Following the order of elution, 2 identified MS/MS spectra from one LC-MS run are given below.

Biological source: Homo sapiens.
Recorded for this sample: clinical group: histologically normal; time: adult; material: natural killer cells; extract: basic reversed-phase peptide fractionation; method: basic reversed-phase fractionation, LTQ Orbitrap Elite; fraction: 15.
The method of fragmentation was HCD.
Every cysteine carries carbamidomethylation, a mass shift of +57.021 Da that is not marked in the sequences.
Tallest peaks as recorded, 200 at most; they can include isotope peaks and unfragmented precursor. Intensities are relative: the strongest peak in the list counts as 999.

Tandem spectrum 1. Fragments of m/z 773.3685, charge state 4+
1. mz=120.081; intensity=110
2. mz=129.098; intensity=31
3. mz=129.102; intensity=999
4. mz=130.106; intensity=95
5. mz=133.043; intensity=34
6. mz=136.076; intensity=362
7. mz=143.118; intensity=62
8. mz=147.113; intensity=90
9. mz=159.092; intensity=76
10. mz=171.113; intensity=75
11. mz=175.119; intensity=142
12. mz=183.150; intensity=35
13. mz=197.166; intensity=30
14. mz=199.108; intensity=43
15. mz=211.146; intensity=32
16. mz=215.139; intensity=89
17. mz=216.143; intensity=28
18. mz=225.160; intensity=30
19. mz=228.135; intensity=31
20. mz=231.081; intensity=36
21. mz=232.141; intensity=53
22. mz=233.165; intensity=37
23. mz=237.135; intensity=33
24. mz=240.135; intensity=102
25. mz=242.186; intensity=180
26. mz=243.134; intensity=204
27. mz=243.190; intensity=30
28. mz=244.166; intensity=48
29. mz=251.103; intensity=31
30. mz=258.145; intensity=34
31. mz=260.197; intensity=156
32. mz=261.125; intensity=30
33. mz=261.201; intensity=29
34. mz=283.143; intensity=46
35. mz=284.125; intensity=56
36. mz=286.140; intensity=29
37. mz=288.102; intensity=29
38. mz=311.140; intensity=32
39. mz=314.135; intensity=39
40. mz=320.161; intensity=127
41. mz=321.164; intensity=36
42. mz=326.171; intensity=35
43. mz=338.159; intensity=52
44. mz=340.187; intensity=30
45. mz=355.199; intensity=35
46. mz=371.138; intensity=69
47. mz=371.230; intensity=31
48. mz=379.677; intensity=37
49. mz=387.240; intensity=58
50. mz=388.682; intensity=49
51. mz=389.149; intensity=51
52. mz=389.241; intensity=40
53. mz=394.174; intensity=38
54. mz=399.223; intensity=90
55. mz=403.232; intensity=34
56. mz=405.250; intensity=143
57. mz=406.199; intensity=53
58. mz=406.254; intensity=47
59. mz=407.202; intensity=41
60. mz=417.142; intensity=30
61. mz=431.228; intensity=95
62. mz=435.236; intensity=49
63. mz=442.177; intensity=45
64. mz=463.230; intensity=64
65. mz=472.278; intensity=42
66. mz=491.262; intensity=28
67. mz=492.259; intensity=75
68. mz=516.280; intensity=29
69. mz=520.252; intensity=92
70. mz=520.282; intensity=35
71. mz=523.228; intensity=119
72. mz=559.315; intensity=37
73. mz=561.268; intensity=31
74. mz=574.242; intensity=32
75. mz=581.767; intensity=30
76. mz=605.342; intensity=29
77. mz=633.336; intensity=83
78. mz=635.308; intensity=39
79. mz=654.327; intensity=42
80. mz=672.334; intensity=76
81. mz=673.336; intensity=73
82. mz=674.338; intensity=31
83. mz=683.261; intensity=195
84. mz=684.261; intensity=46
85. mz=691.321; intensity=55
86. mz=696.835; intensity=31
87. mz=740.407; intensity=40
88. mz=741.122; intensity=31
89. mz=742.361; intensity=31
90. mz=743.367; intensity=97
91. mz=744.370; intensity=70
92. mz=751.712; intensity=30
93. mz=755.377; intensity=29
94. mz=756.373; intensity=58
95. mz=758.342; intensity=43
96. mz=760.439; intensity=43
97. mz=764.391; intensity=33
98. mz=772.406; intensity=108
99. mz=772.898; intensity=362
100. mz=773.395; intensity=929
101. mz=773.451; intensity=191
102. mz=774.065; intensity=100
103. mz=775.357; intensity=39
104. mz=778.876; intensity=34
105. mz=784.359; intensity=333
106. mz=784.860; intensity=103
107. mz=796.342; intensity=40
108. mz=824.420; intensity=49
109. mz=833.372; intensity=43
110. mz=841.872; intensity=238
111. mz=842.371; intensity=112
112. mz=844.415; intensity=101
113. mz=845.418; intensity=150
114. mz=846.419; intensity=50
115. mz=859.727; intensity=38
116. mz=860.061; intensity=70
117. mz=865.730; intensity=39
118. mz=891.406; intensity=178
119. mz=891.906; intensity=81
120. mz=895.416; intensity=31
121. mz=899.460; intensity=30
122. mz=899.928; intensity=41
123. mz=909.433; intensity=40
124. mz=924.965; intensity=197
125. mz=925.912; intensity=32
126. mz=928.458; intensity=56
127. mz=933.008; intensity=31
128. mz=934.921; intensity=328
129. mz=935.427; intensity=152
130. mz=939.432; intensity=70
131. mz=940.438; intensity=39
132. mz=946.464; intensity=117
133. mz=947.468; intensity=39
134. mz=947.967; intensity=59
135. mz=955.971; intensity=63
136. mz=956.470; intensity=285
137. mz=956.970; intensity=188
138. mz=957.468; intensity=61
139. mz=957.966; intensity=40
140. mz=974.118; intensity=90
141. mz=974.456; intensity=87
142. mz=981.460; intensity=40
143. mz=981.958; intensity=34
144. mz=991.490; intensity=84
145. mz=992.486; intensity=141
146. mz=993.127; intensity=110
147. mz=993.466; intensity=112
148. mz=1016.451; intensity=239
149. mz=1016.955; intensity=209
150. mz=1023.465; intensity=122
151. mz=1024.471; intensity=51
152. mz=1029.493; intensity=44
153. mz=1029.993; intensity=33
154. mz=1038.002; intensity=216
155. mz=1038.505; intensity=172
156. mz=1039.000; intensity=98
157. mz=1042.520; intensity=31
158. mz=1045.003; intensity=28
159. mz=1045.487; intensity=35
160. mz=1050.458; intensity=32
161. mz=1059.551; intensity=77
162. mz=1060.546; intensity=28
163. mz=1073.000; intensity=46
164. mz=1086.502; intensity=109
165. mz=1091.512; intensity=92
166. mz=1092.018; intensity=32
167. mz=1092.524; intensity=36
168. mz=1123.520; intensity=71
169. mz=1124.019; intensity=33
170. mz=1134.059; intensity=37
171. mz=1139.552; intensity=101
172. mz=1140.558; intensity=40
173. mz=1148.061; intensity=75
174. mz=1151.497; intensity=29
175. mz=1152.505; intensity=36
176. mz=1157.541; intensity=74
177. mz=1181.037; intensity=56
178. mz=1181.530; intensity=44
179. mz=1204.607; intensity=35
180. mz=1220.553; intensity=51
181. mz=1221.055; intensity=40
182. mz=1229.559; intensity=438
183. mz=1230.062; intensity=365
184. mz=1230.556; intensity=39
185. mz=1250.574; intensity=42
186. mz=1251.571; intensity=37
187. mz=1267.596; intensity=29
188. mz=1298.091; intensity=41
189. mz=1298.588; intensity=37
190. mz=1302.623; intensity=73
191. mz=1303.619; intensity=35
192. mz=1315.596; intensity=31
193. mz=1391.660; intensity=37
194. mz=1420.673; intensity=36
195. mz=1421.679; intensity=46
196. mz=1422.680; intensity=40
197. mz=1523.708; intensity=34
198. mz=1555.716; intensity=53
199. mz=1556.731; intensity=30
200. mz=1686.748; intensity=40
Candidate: LGPEVHPDTIYSVDWSRDGGLICTSCR
Match confidence: 0.99
Theoretical neutral mass: 3089.4335 Da | Share of listed intensity explained: 39% | From protein: Coronin-1A (CORO1A, P31146) | Order not shown by the fragments: P3-V5, S16-D18, T24-C26
Fragment ions: 133.043 -> immonium C(cam), 136.076 -> immonium Y, 143.118 -> a_2+, 159.092 -> immonium W, 171.113 -> b_2+, 175.119 -> y_1+, 215.139 -> internal-TI, 216.143 -> internal-TI iso1, 228.135 -> internal-GGL, 237.135 -> internal-VH, 251.103 -> internal-YS, 284.125 -> internal-GPE, 314.135 -> internal-PDT, 326.171 -> internal-PEV, 463.230 -> internal-PEVH, 523.228 -> y_4+, 605.342 -> a_6+, 633.336 -> b_6+, 683.261 -> y_5+, 684.261 -> y_5+ iso1, 691.321 -> y_12++, 775.357 -> y_13-H2O++, 784.359 -> y_13++, 784.860 -> y_13++ iso1, 796.342 -> y_6+, 841.872 -> y_14++, 842.371 -> y_14++ iso1, 845.418 -> b_8+, 846.419 -> b_8+ iso1, 865.730 -> y_22+++, 891.406 -> y_15++, 891.906 -> y_15++ iso1, 909.433 -> y_7+, 925.912 -> y_16-H2O++, 928.458 -> b_9-H2O+, 934.921 -> y_16++, 935.427 -> y_16++ iso1, 946.464 -> b_9+, 947.468 -> b_9+ iso1, 974.118 -> y_25+++, 974.456 -> y_25+++ iso1, 993.127 -> y_26+++, 993.466 -> y_26+++ iso1, 1016.451 -> y_17++, 1016.955 -> y_17++ iso1, 1023.465 -> y_9+, 1024.471 -> y_9+ iso1, 1059.551 -> b_10+, 1060.546 -> b_10+ iso1, 1073.000 -> y_18++, 1091.512 -> b_20++, 1092.018 -> b_20++ iso1, 1092.524 -> b_20++ iso2, 1123.520 -> y_19++, 1124.019 -> y_19++ iso1, 1139.552 -> b_21-NH3++, 1148.061 -> b_21++, 1181.037 -> y_20++, 1181.530 -> y_20++ iso1, 1204.607 -> b_22++, 1220.553 -> y_21-H2O++, 1221.055 -> y_21-H2O++ iso1, 1229.559 -> y_21++, 1230.062 -> y_21++ iso1, 1230.556 -> y_21++ iso2, 1298.091 -> y_22++, 1298.588 -> y_22++ iso1

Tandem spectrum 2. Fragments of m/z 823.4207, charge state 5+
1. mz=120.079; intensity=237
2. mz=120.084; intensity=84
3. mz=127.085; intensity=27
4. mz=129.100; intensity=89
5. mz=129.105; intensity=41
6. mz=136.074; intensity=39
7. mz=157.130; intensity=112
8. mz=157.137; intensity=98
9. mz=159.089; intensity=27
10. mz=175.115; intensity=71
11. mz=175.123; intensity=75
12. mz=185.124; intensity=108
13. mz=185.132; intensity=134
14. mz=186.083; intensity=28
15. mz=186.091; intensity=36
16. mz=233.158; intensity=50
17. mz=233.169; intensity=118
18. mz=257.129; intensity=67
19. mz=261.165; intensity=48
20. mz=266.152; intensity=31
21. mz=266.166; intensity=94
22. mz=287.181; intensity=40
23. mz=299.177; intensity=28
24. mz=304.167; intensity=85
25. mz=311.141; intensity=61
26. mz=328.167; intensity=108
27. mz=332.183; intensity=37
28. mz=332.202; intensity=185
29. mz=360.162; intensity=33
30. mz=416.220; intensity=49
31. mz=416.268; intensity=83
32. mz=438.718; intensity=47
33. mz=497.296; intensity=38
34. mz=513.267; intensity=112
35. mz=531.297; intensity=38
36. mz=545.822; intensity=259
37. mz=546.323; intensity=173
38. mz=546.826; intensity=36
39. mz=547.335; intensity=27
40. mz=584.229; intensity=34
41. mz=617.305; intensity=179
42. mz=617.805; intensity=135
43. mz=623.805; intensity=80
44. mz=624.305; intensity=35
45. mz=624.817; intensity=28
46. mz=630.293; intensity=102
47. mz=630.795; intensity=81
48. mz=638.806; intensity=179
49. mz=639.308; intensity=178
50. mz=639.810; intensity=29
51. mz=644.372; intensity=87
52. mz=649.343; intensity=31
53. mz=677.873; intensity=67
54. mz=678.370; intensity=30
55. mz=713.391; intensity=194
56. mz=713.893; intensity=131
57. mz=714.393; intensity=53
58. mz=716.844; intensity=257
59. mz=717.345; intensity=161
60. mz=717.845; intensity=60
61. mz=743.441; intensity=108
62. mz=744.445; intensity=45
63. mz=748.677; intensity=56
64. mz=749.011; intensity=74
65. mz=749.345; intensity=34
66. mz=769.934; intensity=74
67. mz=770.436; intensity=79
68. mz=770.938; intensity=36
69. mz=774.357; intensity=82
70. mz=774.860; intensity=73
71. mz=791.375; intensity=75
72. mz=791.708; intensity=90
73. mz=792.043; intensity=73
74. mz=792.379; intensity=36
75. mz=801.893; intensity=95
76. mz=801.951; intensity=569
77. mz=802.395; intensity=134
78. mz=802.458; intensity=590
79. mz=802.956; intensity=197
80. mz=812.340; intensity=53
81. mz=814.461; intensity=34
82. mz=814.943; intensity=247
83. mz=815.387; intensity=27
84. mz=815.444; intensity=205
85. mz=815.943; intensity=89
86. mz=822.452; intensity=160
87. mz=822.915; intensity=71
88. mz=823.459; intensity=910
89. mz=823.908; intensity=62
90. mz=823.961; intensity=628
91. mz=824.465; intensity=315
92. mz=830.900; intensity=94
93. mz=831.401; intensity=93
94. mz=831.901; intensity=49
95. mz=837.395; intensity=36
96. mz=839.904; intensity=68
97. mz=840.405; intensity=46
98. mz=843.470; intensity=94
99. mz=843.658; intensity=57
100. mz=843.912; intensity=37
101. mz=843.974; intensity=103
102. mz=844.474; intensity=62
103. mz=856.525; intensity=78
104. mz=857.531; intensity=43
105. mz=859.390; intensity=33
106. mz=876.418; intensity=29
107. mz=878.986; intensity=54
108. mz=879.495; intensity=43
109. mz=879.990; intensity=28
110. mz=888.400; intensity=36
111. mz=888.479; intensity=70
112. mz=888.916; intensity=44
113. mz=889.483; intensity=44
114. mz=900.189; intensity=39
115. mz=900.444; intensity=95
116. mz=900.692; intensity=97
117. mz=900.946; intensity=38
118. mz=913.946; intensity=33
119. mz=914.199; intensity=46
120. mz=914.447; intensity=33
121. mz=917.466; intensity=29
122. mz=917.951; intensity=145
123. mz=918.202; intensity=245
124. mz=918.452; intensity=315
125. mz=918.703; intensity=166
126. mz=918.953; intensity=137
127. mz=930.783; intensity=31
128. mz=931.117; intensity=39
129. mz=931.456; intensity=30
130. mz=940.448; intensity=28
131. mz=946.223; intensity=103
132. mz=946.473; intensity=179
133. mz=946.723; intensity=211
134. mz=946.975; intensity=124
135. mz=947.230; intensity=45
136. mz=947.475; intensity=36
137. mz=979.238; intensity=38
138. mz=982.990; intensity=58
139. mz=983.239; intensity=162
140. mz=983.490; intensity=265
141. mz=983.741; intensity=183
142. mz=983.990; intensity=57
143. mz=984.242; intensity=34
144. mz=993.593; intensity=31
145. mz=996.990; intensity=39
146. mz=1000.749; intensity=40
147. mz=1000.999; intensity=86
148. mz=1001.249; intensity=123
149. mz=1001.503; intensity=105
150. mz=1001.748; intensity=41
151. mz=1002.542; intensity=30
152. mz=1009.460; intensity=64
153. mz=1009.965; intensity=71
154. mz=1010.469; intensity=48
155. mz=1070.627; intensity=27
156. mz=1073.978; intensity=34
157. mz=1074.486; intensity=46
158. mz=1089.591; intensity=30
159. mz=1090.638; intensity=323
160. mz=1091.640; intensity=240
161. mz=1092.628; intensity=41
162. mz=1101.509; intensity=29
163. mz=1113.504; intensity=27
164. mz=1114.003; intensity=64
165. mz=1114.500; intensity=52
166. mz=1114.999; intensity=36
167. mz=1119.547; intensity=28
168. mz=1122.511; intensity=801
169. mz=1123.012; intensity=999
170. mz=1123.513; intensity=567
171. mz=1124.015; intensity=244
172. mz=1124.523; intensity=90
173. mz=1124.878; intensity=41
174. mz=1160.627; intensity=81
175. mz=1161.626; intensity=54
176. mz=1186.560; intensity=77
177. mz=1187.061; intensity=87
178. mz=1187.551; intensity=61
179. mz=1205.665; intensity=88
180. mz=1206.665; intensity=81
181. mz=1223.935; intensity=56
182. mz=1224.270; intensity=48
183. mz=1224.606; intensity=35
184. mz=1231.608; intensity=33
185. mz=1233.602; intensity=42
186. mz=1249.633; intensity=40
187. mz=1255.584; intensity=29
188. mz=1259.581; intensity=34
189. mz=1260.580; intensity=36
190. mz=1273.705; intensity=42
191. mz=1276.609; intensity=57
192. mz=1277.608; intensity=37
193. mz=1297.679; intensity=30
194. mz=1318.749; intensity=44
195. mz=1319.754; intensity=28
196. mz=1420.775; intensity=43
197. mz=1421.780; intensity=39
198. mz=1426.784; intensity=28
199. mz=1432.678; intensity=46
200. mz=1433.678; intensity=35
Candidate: LAFIANLFNRYPALHKPENQDIDWGALEGETREER
Match confidence: 0.90
Theoretical neutral mass: 4112.0504 Da | Share of listed intensity explained: 28% | From protein: Plastin-2 (LCP1, P13796) | Order not shown by the fragments: L1-L7, F8-Y11, A13-H15, N19-D21, G25-E28, G29-R35
Fragment ions: 120.079 -> immonium F, 136.074 -> immonium Y, 157.130 -> a_2+, 438.718 -> y_7++, 547.335 -> internal-PALHK, 584.229 -> internal-PENQD, 623.805 -> y_11++, 624.305 -> y_11++ iso1, 716.844 -> y_12++, 717.345 -> y_12++ iso1, 717.845 -> y_12++ iso2, 743.441 -> b_7+, 744.445 -> b_7+ iso1, 748.677 -> y_19+++, 749.011 -> y_19+++ iso1, 749.345 -> y_19+++ iso2, 774.357 -> y_13++, 774.860 -> y_13++ iso1, 791.375 -> y_20+++, 791.708 -> y_20+++ iso1, 792.043 -> y_20+++ iso2, 792.379 -> y_20+++ iso3, 830.900 -> y_14++, 831.401 -> y_14++ iso1, 831.901 -> y_14++ iso2, 859.390 -> y_7-NH3+, 876.418 -> y_7+, 930.783 -> y_24+++, 931.117 -> y_24+++ iso1, 931.456 -> y_24+++ iso2, 1009.460 -> y_17++, 1009.965 -> y_17++ iso1, 1010.469 -> y_17++ iso2, 1073.978 -> y_18++, 1074.486 -> y_18++ iso1, 1101.509 -> y_9-NH3+, 1113.504 -> y_19-H2O++, 1114.003 -> y_19-NH3++, 1114.500 -> y_19-NH3++ iso1, 1114.999 -> y_19-NH3++ iso2, 1122.511 -> y_19++, 1123.012 -> y_19++ iso1, 1123.513 -> y_19++ iso2, 1124.015 -> y_19++ iso3, 1160.627 -> b_20-H2O++, 1186.560 -> y_20++, 1187.061 -> y_20++ iso1, 1420.775 -> b_12+, 1421.780 -> b_12+ iso1, 1432.678 -> y_12+, 1433.678 -> y_12+ iso1